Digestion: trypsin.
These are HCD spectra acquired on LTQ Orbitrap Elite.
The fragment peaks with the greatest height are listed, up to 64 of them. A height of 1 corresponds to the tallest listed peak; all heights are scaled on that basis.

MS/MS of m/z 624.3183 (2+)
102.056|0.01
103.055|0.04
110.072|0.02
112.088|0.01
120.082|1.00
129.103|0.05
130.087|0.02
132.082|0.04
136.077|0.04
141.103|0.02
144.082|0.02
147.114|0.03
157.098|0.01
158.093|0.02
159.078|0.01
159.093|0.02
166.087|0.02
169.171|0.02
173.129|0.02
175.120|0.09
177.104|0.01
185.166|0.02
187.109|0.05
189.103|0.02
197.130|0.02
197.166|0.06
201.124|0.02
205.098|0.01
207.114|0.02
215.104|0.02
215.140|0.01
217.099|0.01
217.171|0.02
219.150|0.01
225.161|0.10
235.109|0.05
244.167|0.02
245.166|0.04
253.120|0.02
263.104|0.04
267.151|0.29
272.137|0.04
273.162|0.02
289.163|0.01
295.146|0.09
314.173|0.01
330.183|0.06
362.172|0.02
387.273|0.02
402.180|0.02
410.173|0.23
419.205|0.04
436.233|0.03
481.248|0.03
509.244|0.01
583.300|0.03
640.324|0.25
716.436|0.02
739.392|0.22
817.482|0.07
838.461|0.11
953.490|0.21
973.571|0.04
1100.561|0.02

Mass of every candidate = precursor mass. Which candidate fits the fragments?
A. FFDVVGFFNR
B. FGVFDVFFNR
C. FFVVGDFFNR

FFDVVGFFNR, labeled A.

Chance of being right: 0.99
Peak labels:
- immonium R-17, 112.09
- immonium F, 120.08
- internal VG-28, 129.10
- internal VG, 157.10
- y1-17, 158.09
- y1, 175.12
- internal GF-28, 177.10
- internal DV-28, 187.11
- internal GF, 205.10
- internal DV, 215.10
- internal FD-28, 235.11
- internal FD, 263.10
- a2, 267.15
- y2-17, 272.14
- y2, 289.16
- b2, 295.15
- internal DVV, 314.17
- internal FDV, 362.17
- b3, 410.17
- y3-17, 419.21
- y3, 436.23
- a4, 481.25
- b4, 509.24
- y4, 583.30
- y5, 640.32
- y6, 739.39
- y7, 838.46
- y8, 953.49
- y9, 1100.56